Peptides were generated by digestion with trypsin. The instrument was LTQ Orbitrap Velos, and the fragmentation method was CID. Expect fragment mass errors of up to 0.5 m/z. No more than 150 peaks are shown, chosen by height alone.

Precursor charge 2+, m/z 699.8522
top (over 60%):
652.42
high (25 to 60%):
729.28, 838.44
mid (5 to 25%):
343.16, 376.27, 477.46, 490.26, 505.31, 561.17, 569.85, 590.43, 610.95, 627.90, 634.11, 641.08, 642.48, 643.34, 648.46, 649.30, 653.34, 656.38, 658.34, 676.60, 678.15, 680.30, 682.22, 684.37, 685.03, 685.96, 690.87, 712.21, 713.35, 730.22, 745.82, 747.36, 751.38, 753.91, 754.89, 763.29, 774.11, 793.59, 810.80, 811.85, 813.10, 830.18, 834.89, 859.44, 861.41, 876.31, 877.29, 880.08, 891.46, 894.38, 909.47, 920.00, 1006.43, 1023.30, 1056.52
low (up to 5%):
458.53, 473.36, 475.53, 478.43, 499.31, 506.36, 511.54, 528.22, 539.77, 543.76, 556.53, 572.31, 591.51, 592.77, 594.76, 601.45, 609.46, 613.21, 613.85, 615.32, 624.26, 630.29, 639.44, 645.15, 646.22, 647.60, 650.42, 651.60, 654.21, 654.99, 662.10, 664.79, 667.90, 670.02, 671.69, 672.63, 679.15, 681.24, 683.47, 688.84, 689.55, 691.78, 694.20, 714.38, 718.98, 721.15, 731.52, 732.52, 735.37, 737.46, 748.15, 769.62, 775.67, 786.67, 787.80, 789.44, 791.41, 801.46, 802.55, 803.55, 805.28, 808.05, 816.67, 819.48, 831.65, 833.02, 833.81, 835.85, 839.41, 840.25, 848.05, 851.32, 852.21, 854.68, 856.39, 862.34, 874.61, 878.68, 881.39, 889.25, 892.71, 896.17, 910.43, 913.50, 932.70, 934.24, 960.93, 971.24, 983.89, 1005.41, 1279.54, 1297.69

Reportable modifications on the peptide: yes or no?
Yes, the following: N-ethylmaleimide on C2 and a TMT 6/10/11-plex tag on K9.

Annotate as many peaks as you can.
343.16 b2
376.27 y1
490.26 b3
505.31 y2
506.36 y2 isotope
561.17 b4
648.46 b5
649.30 b5 isotope
652.42 y3
653.34 y3 isotope
690.87 parent-H2O++
729.28 b6-H2O
730.22 b6-H2O isotope
747.36 b6
751.38 y4
838.44 y5
839.41 y5 isotope
876.31 b7-H2O
877.29 b7-NH3
891.46 y6-H2O
894.38 b7
909.47 y6
910.43 y6 isotope
1005.41 b8-H2O
1006.43 b8-NH3
1023.30 b8
1056.52 y7

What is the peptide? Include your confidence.
NC(nem)FASVFEK(tmt) (prob. 99%)